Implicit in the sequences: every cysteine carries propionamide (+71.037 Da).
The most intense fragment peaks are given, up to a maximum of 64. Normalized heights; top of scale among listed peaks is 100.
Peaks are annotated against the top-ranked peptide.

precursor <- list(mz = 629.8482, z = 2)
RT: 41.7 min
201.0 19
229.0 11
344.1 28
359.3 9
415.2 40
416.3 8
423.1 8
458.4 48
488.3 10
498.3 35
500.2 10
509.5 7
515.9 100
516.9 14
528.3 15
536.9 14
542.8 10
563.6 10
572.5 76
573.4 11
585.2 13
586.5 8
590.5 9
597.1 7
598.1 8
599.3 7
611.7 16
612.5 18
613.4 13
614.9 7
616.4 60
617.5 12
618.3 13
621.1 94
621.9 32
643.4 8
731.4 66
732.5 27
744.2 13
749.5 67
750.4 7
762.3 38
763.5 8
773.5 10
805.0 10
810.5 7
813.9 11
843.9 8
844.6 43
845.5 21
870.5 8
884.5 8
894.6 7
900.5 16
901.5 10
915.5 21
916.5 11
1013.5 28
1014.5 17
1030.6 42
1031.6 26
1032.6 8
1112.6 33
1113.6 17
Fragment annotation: {"359.3": "y3", "488.3": "y4", "616.4": "y5", "731.4": "y6", "844.6": "y7", "915.5": "y8", "458.4": "y8++", "1030.6": "y9", "515.9": "y9++", "572.5": "y10++", "229.0": "b2", "344.1": "b3", "415.2": "b4", "528.3": "b5", "643.4": "b6", "900.5": "b8", "1013.5": "b9", "1112.6": "b10", "201.0": "a2", "621.1": "precursor-H2O++", "416.3": "b4 isotope", "617.5": "y5 isotope", "732.5": "y6 isotope", "845.5": "y7 isotope", "901.5": "b8 isotope", "916.5": "y8 isotope", "1014.5": "b9 isotope", "1031.6": "y9 isotope", "1113.6": "b10 isotope"}
First choice: DIDAIDKEIVK, 99%
Elemental formula: C55H95N13O20
Precursor error: +0.2 ppm
Explained intensity: 66%
Bond coverage: 10 of 10
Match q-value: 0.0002

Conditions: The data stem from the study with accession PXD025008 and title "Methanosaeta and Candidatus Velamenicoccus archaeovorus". The sample: run type: fraction series; organism: Methanosaeta and Candidatus Velamenicoccus archaeovorus (enrichment culture); material: cells; medium: methanogenic medium with limonene as carbon source; extract: 10 000 S pellet (10kS cells); fraction: gel slice 02. Cleavage enzyme: trypsin. Instrument: LTQ Orbitrap Velos, CID. Fragment masses are of low resolution, good to about 0.5 m/z.